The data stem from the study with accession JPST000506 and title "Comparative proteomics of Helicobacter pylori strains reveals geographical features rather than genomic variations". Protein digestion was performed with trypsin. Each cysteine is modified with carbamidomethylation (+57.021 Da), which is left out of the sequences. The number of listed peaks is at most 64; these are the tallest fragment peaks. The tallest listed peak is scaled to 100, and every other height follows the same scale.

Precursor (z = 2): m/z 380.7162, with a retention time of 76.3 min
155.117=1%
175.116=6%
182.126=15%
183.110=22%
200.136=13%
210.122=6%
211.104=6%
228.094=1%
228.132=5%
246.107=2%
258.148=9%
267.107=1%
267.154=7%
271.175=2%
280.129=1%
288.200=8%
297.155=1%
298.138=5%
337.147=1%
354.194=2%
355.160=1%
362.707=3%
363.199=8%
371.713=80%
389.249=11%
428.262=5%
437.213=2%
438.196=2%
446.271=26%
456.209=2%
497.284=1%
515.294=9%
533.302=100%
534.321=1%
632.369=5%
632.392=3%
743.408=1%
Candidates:
* QVSGTLR (confidence 99%)
Mods: none | Molecular formula: C31H57N11O11 | Precursor mass error: -8.0 ppm | Explained intensity: 83% | Bonds covered: 6 of 6 | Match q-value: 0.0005
What each peak is: 533.302 is y5; 371.713 is precursor-H2O++; 446.271 is y4; 200.136 is a2; 389.249 is y3; 515.294 is y5-H2O; 258.148 is y5-H2O++; 288.200 is y2; 267.154 is y5++; 211.104 is b2-NH3; 175.116 is y1; 210.122 is b2-H2O; 632.369 is y6; 428.262 is y4-H2O; 298.138 is b3-NH3; 228.132 is b2; 456.209 is b5-NH3; 246.107 is internal SGT; 271.175 is y2-NH3; 297.155 is b3-H2O; 355.160 is b4-NH3; 228.094 is internal SGT-H2O